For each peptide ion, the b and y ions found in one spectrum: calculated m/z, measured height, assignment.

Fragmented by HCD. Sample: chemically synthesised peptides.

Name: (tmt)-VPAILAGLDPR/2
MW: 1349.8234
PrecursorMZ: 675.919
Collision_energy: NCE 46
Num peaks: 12
175.119 420 y1
272.172 999 y2
329.239 250 b1
426.291 20 b2
497.328 100 b3
610.413 80 b4
628.341 20 y6
723.497 30 b5
741.425 20 y7
794.534 10 b6
851.555 10 b7
1022.599 50 y10

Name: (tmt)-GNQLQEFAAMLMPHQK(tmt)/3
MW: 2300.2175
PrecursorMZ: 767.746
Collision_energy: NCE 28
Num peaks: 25
321.200 166 y3^2+
369.727 714 y4^2+
376.276 119 y1
435.247 119 y5^2+
491.789 48 y6^2+
504.334 166 y2
529.293 48 b3
557.309 48 y7^2+
592.828 48 y8^2+
641.393 143 y3
642.377 95 b4
738.446 999 y4
770.436 71 b5
869.486 166 y5
899.478 119 b6
963.482 24 b15^2+
982.571 71 y6
1046.547 24 b7
1113.611 24 y7
1117.584 48 b8
1184.648 24 y8
1188.621 95 b9
1319.661 71 b10
1432.746 71 b11
1563.786 71 b12

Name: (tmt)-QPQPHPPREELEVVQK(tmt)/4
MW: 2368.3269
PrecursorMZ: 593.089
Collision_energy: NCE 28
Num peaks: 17
252.671 154 y2^2+
302.205 230 y3^2+
358.229 77 b1
376.276 384 y1
409.230 384 b5^2+
504.334 845 y2
556.628 538 b12^3+
583.340 230 b3
589.651 999 b13^3+
596.339 77 y13^3+
603.403 384 y3
622.674 538 b14^3+
665.360 154 b15^3+
776.948 615 y11^2+
834.439 307 b12^2+
883.973 307 b13^2+
933.507 77 b14^2+

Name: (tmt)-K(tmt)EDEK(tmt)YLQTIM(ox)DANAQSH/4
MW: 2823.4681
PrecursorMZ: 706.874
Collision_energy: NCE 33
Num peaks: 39
156.077 999 y1
186.087 50 y3^2+
243.109 639 y2
294.218 30 b1^2+
314.146 20 y6^2+
358.739 60 b2^2+
371.167 70 y3
416.252 260 b3^2+
439.938 30 b5^3+
442.204 80 y4
445.177 10 y8^2+
480.774 30 b4^2+
494.292 130 b6^3+
531.987 270 b7^3+
556.247 60 y5
574.673 539 b8^3+
587.428 20 b1
608.355 609 b9^3+
627.284 90 y6
646.050 350 b10^3+
659.403 70 b5^2+
695.062 120 b11^3+
716.471 10 b2
733.404 320 b12^3+
740.934 80 b6^2+
742.311 90 y7
757.083 150 b13^3+
795.098 180 b14^3+
818.777 100 b15^3+
831.498 50 b3
861.506 200 b8^2+
889.347 70 y8
912.030 150 b9^2+
960.540 20 b4
968.572 60 b10^2+
1099.603 20 b12^2+
1135.121 30 b13^2+
1192.143 20 b14^2+
1227.661 20 b15^2+

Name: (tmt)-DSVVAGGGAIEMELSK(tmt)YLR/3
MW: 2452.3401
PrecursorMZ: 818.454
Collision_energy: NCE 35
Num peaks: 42
175.119 699 y1
288.203 100 y2
345.197 639 b1
404.766 30 y4^2+
432.229 679 b2
448.282 70 y5^2+
451.266 130 y3
504.824 350 y6^2+
531.298 999 b3
569.345 80 y7^2+
630.366 879 b4
634.865 360 y8^2+
699.387 120 y9^2+
701.403 420 b5
755.929 120 y10^2+
758.425 160 b6
808.524 70 y4
815.446 130 b7
819.958 40 y12^2+
848.469 80 y13^2+
872.468 450 b8
876.979 210 y14^2+
895.556 170 y5
912.498 300 y15^2+
943.505 649 b9
962.032 210 y16^2+
1002.048 40 b16^2+
1008.640 160 y6
1011.566 50 y17^2+
1055.082 110 y18^2+
1056.589 110 b10
1083.579 50 b17^2+
1137.683 160 y7
1140.121 120 b18^2+
1185.631 130 b11
1268.723 220 y8
1316.672 20 b12
1397.766 230 y9
1445.714 50 b13
1510.850 70 y10
1581.887 20 y11
1638.909 30 y12

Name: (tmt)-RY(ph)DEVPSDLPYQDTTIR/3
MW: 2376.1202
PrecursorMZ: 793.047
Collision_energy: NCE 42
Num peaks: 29
175.119 220 y1
193.639 20 b1^2+
288.203 50 y2
315.154 10 b2^2+
367.196 10 y6^2+
372.668 999 b3^2+
386.271 40 b1
389.251 40 y3
437.189 549 b4^2+
486.723 190 b5^2+
490.298 400 y4
497.254 30 y8^2+
535.250 60 b6^2+
578.766 40 b7^2+
605.325 110 y5
629.301 20 b2
636.279 430 b8^2+
692.821 20 b9^2+
733.384 160 y6
744.328 250 b3
873.371 280 b4
896.447 210 y7
972.439 120 b5
993.500 460 y8
1106.584 100 y9
1221.611 20 y10
1271.551 110 b8
1308.643 30 y11
1405.696 40 y12

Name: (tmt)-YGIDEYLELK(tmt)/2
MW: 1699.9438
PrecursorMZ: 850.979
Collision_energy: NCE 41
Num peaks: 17
376.276 889 y1
393.234 490 b1
450.255 619 b2
489.360 559 y2
563.339 240 b3
618.402 320 y3
678.366 999 b4
731.486 150 y4
807.409 649 b5
894.550 120 y5
970.472 410 b6
1023.592 120 y6
1083.556 200 b7
1138.619 70 y7
1212.599 230 b8
1308.725 100 y9
1325.683 60 b9

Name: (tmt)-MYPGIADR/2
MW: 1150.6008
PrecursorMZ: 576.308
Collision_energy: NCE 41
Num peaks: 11
175.119 999 y1
290.146 40 y2
361.211 370 b1
524.274 290 b2
531.289 70 y5
621.327 30 b3
628.341 200 y6
678.348 340 b4
791.405 140 y7
862.469 20 b6
977.496 70 b7

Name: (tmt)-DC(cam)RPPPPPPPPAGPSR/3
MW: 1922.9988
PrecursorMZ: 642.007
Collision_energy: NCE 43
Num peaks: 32
175.119 555 y1
244.135 20 y5^2+
262.151 30 y2
292.661 50 y6^2+
331.168 404 b3^2+
341.188 161 y7^2+
345.197 605 b1
359.204 101 y3
379.694 858 b4^2+
389.714 61 y8^2+
416.225 161 y4
428.221 454 b5^2+
438.240 61 y9^2+
476.747 888 b6^2+
486.767 30 y10^2+
487.262 131 y5
505.228 323 b2
525.274 999 b7^2+
535.293 30 y11^2+
573.800 262 b8^2+
584.315 363 y6
622.326 282 b9^2+
661.329 71 b3
681.368 474 y7
719.379 131 b11^2+
778.421 525 y8
790.412 30 y15^2+
875.473 444 y9
972.526 293 y10
1069.579 161 y11
1166.632 50 y12
1263.684 71 y13